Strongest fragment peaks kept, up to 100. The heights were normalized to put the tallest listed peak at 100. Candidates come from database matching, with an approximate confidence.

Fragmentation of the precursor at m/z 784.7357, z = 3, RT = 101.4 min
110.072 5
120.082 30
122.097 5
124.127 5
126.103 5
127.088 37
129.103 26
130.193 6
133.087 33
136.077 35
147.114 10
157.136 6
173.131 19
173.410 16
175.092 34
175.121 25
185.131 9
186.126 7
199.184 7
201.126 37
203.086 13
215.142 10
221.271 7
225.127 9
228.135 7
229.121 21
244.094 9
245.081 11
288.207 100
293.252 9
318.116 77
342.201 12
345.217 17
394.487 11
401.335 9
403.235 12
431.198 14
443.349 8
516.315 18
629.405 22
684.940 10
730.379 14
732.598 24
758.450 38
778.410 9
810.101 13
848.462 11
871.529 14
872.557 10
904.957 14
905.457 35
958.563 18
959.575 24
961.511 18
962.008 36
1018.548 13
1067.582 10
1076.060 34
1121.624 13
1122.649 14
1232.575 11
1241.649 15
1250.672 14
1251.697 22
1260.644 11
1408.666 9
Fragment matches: 175.121 (y1); 288.207 (y2); 403.235 (y3); 516.315 (y4); 629.405 (y5); 758.450 (y6); 871.529 (y7); 958.563 (y8); 1121.624 (y9); 1250.672 (y10); 904.957 (y15++); 961.511 (y16++); 203.086 (b2); 318.116 (b3); 431.198 (b4); 175.092 (a2); 136.077 (immonium Y); 962.008 (y16++ isotope)
Matches: {"AMDLLDEEGKEYSIELIDLR": "99%"}
Monoisotopic mass: 2351.1566 Da
Error: +12.2 ppm
Matched intensity: 43%
Cleavages seen: 14 of 19
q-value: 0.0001
Observed mass: 2351.185 Da

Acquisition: The protease here was trypsin. MS2 spectra: HCD, acquired on Orbitrap Fusion.